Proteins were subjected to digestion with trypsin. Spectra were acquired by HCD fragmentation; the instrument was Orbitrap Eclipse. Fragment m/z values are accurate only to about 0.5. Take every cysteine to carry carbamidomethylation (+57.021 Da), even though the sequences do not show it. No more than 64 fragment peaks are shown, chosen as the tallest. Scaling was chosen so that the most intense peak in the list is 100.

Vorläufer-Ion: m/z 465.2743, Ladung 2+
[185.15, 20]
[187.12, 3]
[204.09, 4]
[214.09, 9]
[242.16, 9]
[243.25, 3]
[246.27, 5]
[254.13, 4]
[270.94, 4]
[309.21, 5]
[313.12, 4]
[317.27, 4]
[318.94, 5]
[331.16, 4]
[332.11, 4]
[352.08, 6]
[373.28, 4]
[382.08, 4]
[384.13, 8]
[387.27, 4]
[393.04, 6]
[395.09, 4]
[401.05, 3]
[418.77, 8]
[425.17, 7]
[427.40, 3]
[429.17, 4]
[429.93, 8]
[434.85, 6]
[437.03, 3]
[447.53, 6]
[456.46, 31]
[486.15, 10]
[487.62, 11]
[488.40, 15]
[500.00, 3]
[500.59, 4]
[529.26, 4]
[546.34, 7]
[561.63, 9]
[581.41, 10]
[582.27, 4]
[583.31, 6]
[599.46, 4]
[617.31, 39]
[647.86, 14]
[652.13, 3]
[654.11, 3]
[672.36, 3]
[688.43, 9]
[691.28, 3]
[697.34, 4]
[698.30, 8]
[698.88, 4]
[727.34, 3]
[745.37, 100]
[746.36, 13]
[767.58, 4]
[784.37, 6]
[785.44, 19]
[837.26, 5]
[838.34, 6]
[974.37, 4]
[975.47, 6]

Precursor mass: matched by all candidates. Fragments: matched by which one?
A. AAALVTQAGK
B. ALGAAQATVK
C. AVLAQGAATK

B, sequence ALGAAQATVK.

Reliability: firm, 99%
Assignments: 185.15: b2; 214.09: a3; 242.16: b3; 246.27: y2; 309.21: y6++; 313.12: b4; 384.13: b5; 456.46: prec-H2O++; 546.34: y5; 583.31: b7; 599.46: y6-H2O; 617.31: y6; 688.43: y7; 727.34: y8-H2O; 745.37: y8; 746.36: y8 13C